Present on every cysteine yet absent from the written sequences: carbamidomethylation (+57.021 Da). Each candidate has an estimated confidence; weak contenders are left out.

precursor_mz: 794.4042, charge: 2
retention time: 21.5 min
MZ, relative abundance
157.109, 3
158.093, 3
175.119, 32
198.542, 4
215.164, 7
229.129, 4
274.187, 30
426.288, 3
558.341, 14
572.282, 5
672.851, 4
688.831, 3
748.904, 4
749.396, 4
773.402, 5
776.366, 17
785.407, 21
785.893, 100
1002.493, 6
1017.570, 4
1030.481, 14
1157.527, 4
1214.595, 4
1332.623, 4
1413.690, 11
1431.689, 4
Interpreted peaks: 175.119 [y1], 558.341 [y6], 1002.493 [y12], 1332.623 [y15], 1431.689 [y16], 426.288 [b4], 1030.481 [b11], 572.282 [b12 2+], 1214.595 [b13], 1413.690 [b16], 157.109 [y1-H2O], 158.093 [y1-NH3], 229.129 [y2-NH3], 785.407 [parent-H2O 2+], 785.893 [parent-NH3 2+]
Potential peptides:
1) RVAVCGGSGGELAGAAR	near certain
Monoisotopic mass: 1586.7947 Da; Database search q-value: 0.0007; Species: Frankia alni; Precursor neutral mass: 1586.794 Da; Residues the ladder does not order: A3-V4, G6-E11, G14-A16

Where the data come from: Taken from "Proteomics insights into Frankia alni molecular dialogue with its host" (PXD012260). Species: Frankia alni ACN14a. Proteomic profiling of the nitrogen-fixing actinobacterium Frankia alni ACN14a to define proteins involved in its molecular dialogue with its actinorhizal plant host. Sample conditions: strain: ACN14a. The proteins underwent trypsin digestion. The measurements were made on Q Exactive.